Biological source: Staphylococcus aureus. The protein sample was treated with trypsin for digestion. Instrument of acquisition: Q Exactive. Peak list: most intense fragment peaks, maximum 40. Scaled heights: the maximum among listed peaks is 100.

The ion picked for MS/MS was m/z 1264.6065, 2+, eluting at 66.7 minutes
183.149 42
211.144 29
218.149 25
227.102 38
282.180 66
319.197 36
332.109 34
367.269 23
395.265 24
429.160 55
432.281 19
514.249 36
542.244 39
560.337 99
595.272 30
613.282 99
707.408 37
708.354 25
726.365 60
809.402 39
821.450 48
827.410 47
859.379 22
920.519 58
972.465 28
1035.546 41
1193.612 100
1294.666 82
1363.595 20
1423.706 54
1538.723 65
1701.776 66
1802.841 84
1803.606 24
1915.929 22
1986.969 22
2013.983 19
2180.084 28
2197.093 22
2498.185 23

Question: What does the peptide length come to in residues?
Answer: A total of 24 residues.

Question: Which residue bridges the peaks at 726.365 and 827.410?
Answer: A difference of 101.045 is observed; it matches threonine (T), residue mass 101.048.

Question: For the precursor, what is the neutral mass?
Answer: By the relation M = (m/z − 1.00728) × 2, M is 2527.198 Da.

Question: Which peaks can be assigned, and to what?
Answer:
- y2 +AK, 218.15
- y3 +T, 319.20
- y4 +L, 432.28
- y6 +GA, 560.34
- y7 +F, 707.41
- y8 +N, 821.45
- y9 +V, 920.52
- y10 +D, 1035.55
- y12 +GT, 1193.61
- y13 +T, 1294.67
- y14 +E, 1423.71
- y15 +D, 1538.72
- y17 +TY, 1802.84
- y18 +L, 1915.93
- y19 +A, 1986.97
- y21 +PI, 2197.09
- b3 +SDE, 332.11
- b4 +P, 429.16
- b5 +I, 542.24
- b6 +A, 613.28
- b7 +L, 726.37
- b8 +T, 827.41
- y21-NH3, 2180.08
- b6-H2O, 595.27
- b7-H2O, 708.35
- b8-H2O, 809.40
- b9-H2O, 972.47
- a5, 514.25
- PI-CO internal, 183.15
- PI internal, 211.14
- EP internal, 227.10
- PIA internal, 282.18
- PIAL internal, 395.27

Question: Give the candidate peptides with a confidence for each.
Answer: SDEPIALTYDETGTDVNFGALTAK
Confidence in the match: confident, 99%

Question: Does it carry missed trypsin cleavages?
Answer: No missed cleavages.

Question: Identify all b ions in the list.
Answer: b3, b4, b5, b6, b7 and b8.

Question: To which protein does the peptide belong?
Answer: Probable malate:quinone oxidoreductase 1 (mqo1, P65421), residues 167 to 190.